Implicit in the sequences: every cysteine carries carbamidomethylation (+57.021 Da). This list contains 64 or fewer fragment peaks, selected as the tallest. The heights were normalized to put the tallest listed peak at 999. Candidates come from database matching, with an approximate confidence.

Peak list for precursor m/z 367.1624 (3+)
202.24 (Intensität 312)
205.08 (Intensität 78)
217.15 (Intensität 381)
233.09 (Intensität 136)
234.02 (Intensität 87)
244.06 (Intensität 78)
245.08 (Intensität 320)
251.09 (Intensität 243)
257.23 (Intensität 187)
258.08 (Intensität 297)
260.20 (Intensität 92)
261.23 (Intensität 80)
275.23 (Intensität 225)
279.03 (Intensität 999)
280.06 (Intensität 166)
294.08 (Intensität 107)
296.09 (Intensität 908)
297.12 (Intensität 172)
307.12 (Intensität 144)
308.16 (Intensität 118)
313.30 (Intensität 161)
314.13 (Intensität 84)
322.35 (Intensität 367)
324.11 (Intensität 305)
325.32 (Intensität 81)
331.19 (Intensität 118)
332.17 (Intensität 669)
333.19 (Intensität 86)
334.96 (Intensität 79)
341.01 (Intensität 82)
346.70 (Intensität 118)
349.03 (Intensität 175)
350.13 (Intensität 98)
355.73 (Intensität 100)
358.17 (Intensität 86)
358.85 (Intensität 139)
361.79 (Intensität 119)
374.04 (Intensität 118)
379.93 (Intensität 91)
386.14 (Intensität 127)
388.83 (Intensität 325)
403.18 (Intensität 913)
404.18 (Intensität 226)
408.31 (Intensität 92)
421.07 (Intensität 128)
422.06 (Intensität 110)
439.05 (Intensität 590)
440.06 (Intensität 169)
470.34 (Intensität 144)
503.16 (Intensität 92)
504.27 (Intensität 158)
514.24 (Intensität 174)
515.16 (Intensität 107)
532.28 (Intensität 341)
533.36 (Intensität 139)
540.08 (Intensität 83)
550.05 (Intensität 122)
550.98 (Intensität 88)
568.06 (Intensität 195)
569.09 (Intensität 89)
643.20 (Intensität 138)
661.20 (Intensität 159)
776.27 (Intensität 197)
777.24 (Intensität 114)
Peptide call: CYDEEAGKK
Conf.: 0.99
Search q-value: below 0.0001
Stretches of unproven order: none
Marked peaks: [(403.18, "y4+"), (296.09, "a2+"), (332.17, "y3+"), (439.05, "b3+"), (532.28, "y5+"), (388.83, "y7++"), (202.24, "y4++"), (324.11, "b2+"), (404.18, "y4+ 13C"), (275.23, "y2+"), (776.27, "y7+"), (568.06, "b4+"), (349.03, "b5++"), (440.06, "b3+ 13C"), (661.20, "y6+"), (470.34, "y8++"), (533.36, "y5+ 13C"), (421.07, "b3-H2O+"), (550.05, "b4-H2O+"), (331.19, "y6++"), (777.24, "y7+ 13C"), (569.09, "b4+ 13C")]

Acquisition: The origin of the sample is Bacillus subtilis subsp. subtilis NCIB 3610 = ATCC 6051 = DSM 10. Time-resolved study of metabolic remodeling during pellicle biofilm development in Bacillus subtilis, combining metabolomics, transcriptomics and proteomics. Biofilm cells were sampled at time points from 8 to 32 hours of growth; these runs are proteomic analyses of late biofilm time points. Sample details: strain: NCIB 3610; material: pellicle biofilm cells; time: 28 h. Proteins were subjected to digestion with trypsin. Fragmentation: HCD. Fragment m/z values are accurate only to about 0.5.